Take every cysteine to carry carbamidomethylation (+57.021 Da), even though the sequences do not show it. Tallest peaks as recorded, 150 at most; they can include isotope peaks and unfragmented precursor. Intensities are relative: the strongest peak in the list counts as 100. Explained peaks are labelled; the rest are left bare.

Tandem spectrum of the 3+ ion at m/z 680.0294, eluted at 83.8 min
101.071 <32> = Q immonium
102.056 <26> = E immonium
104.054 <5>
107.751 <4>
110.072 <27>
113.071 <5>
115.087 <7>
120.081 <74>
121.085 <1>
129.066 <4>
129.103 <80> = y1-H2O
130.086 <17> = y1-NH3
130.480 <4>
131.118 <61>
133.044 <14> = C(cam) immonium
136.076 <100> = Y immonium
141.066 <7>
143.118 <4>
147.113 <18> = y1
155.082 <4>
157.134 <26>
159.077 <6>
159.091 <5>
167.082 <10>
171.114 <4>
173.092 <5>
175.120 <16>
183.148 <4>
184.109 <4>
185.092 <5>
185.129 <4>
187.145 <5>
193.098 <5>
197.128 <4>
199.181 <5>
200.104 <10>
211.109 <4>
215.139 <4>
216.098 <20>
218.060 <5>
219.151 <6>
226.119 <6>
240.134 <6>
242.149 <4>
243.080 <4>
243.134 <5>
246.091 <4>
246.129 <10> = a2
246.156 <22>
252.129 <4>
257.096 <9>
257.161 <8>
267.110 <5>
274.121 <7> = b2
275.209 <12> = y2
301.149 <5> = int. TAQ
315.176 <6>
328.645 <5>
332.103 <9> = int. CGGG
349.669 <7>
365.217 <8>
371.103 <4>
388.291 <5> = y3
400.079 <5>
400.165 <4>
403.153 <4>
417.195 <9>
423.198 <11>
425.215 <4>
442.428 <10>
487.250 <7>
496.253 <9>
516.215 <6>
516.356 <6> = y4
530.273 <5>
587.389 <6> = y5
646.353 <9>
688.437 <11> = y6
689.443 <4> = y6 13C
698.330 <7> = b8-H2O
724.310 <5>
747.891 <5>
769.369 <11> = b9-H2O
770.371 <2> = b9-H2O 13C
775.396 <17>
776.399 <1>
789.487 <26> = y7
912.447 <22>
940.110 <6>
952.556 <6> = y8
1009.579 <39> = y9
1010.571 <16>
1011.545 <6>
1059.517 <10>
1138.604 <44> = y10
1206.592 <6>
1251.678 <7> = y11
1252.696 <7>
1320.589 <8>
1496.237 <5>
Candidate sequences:
* LCGGGLGTALEGYTTAQLKK (99%)
Mass error: +4.9 ppm | Explained intensity: 43% | Bond coverage: 12 of 19 | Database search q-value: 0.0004 | Protein: ADP-ribosylglycohydrolase (HMPREF9195_01188, A0AA87NMG5) | Measured neutral mass: 2037.066 Da | Residues whose order the peaks leave open: L1-C2, G3-A9

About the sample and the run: Sample conditions: organism: Treponema sp. T19; material: cell pellet. The proteins were cleaved with trypsin. Source instrument: Q Exactive.